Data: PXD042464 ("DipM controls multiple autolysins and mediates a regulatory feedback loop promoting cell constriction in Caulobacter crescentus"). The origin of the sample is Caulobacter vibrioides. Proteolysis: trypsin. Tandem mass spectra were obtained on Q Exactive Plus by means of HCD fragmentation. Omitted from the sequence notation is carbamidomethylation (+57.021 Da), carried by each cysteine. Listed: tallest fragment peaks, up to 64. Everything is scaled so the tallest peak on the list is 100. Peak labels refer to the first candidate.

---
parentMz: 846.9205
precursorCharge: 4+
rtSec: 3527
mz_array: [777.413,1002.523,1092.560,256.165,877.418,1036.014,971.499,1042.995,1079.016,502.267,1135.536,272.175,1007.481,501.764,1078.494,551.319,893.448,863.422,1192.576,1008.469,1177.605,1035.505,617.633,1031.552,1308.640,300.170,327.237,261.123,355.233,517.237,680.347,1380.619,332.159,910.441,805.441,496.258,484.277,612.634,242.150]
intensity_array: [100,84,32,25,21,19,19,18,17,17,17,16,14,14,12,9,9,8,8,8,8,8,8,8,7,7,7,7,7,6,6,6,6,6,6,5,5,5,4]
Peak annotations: int. PY 261.123, a2 272.175, b2 300.170, int. PYA 332.159, y9^2+ 501.764, y9^2+ M+1 502.267, int. PYAAN 517.237, y5 551.319, b15^3+ 617.633, y7 777.413, b14^2+ 877.418, y9 1002.523, b16^2+ 1007.481, b17^2+ 1042.995, b19^2+ 1135.536, y21-17^2+ 1192.576
Peptide call: WIEENKLAEGHPYWPYAANLPQPEFGSLK (90%)
Mods: none
Formula: C160H226N38O44
Precursor mass error: -2.5 ppm
Cleavages seen: 9 of 28
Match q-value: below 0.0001
Source protein: Xaa-pro dipeptidyl-peptidase (CCNA_02237, A0A0H3CBJ5)
Organism: Caulobacter vibrioides
Observed mass: 3383.653 Da
Stretches of unproven order: W1-I2, E3-W14, A18-N19, P21-Q22, P23-E24, F25-K29